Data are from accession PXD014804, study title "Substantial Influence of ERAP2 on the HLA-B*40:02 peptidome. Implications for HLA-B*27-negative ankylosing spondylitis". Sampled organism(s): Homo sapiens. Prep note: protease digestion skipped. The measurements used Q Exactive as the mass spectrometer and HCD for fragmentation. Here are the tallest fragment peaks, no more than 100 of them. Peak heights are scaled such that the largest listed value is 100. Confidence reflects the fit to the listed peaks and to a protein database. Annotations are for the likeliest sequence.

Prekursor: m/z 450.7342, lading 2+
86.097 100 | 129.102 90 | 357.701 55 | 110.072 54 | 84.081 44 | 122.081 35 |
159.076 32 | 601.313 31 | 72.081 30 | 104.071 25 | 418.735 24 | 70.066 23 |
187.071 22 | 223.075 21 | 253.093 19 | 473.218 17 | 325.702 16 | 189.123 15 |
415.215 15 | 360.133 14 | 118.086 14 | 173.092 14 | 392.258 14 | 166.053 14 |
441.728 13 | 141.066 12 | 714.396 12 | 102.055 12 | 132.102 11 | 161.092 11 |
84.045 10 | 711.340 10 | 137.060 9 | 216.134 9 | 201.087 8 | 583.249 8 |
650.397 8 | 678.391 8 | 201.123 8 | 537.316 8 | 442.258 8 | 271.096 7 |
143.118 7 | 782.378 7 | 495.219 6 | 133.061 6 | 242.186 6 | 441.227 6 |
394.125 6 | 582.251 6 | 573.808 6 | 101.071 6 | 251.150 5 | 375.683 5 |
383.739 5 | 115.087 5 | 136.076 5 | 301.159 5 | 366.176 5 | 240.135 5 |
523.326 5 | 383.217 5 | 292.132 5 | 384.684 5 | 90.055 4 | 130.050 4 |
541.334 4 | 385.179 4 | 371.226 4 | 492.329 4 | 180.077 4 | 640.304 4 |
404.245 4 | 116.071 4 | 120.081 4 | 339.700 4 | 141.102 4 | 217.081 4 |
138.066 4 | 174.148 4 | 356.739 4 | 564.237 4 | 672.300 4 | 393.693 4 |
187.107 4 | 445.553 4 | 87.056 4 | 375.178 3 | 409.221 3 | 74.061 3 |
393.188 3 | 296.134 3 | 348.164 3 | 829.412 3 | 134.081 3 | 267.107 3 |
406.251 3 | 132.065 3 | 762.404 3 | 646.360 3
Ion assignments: imm(K-NH3) at 84.081 | imm(L/I) at 86.097 | y1-CH4SO at 102.055 | imm(H) at 110.072 | a2 at 159.076 | y1 at 166.053 | b2 at 187.071 | y2 at 223.075 | y3-CH4SO at 296.134 | y5^2 at 301.159 | y6-CH4SO^2 at 325.702 | b6^2 at 339.700 | y6^2 at 357.701 | y3 at 360.133 | y7-CH4SO^2 at 383.217 | y4-CH4SO at 409.221 | y7^2 at 415.215 | p-CH4SO^2 at 418.735 | p-H2O^2 at 441.728 | y4 at 473.218 | int(IKIH) at 492.329 | b5-H2O at 523.326 | y5-CH4SO at 537.316 | b5 at 541.334 | y5 at 601.313 | a6 at 650.397 | b6 at 678.391 | y6 at 714.396
First choice: ADIKIHGM(ox), probability 99%
PTMs: oxidation on M8 | Calculated monoisotopic mass: 899.4535 Da | Error: +0.4 ppm | Share of listed intensity explained: 47% | Protein match: Intermembrane lipid transfer protein VPS13C (VPS13C, Q709C8) | Species: Homo sapiens | Neutral mass: 899.454 Da | Residues the ladder does not order: none